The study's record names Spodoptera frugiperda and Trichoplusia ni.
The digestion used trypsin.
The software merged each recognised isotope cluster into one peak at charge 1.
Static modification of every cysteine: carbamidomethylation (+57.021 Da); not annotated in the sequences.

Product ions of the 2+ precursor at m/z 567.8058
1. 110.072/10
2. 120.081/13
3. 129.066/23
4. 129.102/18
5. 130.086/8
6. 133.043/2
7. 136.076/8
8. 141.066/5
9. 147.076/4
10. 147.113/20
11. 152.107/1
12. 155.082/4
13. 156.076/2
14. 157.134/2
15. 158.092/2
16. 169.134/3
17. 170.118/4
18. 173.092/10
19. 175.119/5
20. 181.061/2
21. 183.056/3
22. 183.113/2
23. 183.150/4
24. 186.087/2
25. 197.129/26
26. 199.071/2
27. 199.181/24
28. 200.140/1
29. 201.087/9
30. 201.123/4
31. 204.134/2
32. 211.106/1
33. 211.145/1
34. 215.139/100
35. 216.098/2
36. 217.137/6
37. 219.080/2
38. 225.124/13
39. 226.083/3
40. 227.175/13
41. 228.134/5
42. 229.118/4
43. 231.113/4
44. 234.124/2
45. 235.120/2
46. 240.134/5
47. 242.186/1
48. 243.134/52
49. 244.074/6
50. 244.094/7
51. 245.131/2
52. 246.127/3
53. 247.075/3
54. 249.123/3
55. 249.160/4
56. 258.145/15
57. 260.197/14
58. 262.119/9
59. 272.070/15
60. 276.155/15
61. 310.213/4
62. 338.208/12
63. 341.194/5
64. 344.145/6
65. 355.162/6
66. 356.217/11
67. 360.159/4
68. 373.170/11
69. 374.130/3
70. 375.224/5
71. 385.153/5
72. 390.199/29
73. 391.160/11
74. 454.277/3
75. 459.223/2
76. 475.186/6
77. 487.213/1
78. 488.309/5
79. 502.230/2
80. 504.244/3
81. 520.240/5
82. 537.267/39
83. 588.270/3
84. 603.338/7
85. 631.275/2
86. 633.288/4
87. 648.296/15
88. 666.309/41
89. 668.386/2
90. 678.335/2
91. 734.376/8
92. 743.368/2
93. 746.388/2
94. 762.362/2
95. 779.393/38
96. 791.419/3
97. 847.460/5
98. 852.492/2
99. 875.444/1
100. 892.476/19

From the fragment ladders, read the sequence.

The precursor sits at m/z 567.8058 with charge 2+, so the neutral mass is 1133.597 Da.

Start at 19.018 (water plus a proton) and follow the y series from the C-terminus:
y1 147.113: +128.095 = K
y2 276.155: +129.042 = E
y3 390.199: +114.044 = N
y4 537.267: +147.068 = F
y5 666.309: +129.042 = E
y6 779.393: +113.084 = L/I
y7 892.476: +113.083 = L/I
MH+ - last y ion: 242.13 = a gap consistent with E + L/I, or K + N

b series from the N-terminal end, starting value H+ (1.007):
b2 243.134: +242.127 = a gap consistent with E + L/I, or K + N
b3 356.217: +113.083 = L/I

Reading, N- to C-terminus: <242.127>LLEFNEK (unresolved stretches are given as masses). Read L as L or I.

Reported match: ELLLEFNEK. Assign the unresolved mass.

The gap of 242.127 is EL, calculated 242.127.
The peptide's calculated mass is 1133.597 Da.

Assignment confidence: secure
Fragment assignments: 120.081 F immonium, 129.102 y_1-H2O, 130.086 y_1-NH3, 147.113 y_1, 199.181 internal LL-CO, 215.139 a_2, 216.098 internal NE-CO, 225.124 b_2-H2O, 226.083 internal NE-H2O, 227.175 internal LL, 234.124 internal FN-CO, 243.134 b_2, 244.094 internal NE, 258.145 y_2-H2O, 262.119 internal FN, 276.155 y_2, 338.208 b_3-H2O, 356.217 b_3, 373.170 y_3-NH3, 390.199 y_3, 391.160 internal EFN, 504.244 internal LEFN, 520.240 y_4-NH3, 537.267 y_4, 648.296 y_5-H2O, 666.309 y_5, 762.362 y_6-NH3, 779.393 y_6, 875.444 y_7-NH3, 892.476 y_7